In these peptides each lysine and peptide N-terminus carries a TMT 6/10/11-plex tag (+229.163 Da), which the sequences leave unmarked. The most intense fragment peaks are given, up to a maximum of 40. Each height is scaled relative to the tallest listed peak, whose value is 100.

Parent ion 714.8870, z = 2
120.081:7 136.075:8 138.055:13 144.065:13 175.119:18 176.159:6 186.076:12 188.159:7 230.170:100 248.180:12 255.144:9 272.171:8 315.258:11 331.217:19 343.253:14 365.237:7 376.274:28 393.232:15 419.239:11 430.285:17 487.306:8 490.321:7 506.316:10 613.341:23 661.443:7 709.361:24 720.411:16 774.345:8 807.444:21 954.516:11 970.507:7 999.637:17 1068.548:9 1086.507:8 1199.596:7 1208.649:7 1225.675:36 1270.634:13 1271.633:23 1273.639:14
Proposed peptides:
  YLVDYSLGNR: 0.99
PTMs: only the fixed ones; Molecular formula: C62[13C]4H102N15[15N]O19; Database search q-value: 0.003; Residues the ladder does not order: V3-D4, Y5-S6, L7-N9
Ions assigned: {"175.12": "y1", "709.36": "y6", "393.23": "b1", "506.32": "b2", "720.41": "b4", "970.51": "b6", "365.24": "a1", "136.08": "imm(Y)", "230.17": "tag ion"}

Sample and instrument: organism=Drosophila melanogaster. Digestion: trypsin. Instrument: Orbitrap Fusion, HCD.